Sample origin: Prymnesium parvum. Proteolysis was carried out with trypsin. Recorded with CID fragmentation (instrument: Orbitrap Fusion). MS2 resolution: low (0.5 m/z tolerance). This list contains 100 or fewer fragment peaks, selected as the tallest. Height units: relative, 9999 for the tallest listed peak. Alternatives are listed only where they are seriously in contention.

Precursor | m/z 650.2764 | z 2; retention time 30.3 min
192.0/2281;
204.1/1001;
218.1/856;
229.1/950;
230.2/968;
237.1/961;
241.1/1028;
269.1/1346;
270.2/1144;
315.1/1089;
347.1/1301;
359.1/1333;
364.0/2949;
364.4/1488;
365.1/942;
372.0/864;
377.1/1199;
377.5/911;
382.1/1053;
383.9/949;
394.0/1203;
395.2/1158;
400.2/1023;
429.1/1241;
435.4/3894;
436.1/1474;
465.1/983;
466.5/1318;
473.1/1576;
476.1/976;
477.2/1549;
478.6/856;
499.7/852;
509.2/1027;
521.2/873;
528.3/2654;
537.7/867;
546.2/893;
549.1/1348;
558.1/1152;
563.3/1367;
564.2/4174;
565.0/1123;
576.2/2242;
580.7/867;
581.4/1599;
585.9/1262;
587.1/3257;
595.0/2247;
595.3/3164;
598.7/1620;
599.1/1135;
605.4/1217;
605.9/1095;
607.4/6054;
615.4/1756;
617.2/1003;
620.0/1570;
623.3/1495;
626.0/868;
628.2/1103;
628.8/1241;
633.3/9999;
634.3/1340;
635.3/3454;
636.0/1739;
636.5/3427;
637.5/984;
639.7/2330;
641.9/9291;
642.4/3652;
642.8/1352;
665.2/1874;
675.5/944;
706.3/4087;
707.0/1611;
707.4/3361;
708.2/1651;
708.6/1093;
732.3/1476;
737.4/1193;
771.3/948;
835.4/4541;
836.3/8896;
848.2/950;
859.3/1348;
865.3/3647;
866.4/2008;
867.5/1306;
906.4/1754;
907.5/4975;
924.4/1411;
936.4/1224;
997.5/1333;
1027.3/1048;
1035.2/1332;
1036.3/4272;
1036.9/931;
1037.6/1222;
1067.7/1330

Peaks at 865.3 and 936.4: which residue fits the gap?
Here the gap is 71.1, a match for alanine (A) with its residue mass of 71.0.

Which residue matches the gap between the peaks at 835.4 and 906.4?
Measured gap 71.0 versus residue mass 71.0: a match to alanine (A).

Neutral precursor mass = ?
A neutral mass of 1298.538 Da follows from (m/z − 1.00728) × 2.

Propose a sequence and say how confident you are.
  YTEAEAAEAC[Carbamidomethyl]GK (prob. 99%)

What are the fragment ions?
204.1  y2
435.4  y4
564.2  y5
635.3  y6
706.3  y7
835.4  y8
906.4  y9
465.1  b4
665.2  b6
865.3  b8
936.4  b9
347.1  y3-17
546.2  y5-18
576.2  b5-18
237.1  a2
565.0  y5+i
866.4  b8+i

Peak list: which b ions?
b4, b6, b8 and b9.